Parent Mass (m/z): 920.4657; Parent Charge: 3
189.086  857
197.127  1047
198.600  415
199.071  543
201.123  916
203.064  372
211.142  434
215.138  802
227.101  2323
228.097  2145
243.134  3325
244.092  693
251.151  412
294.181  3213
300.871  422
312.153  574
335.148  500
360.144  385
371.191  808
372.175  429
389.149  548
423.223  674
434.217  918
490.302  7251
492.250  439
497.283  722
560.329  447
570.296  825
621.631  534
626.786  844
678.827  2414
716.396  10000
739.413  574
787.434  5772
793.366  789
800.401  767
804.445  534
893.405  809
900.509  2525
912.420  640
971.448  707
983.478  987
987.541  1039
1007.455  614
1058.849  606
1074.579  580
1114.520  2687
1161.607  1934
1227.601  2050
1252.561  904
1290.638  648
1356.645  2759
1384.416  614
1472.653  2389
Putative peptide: LHFVLEEDMLEIESSSLAPEPVFK (99%)
Modifications: none
Theoretical neutral mass: 2758.3775 Da
Share of listed intensity explained: 72%
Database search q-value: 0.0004
Protein: Glycine--tRNA ligase (TRIADDRAFT_33686, B3SD13)
Neutral mass: 2758.375 Da
Fragment matches: 197.127 (y(3) 2+), 201.123 (int. SL), 215.138 (int. LE-CO), 227.101 (int. PE), 243.134 (int. LE), 251.151 (b(2)), 294.181 (y(2)), 372.175 (int. LEE), 423.223 (int. PEPV), 490.302 (y(4)), 492.250 (b(8) 2+), 497.283 (b(4)), 678.827 (b(11) 2+), 716.396 (y(6)), 739.413 (b(6)), 787.434 (y(7)), 900.509 (y(8)), 983.478 (b(8)), 987.541 (y(9)), 1074.579 (y(10)), 1114.520 (b(9)), 1161.607 (y(11)), 1227.601 (b(10)), 1290.638 (y(12)), 1356.645 (b(11))

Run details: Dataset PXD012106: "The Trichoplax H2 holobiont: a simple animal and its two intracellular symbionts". The sample was sourced from Trichoplax sp. H2. Enzymatic digestion was performed using trypsin. Recorded with HCD fragmentation (instrument: Q Exactive).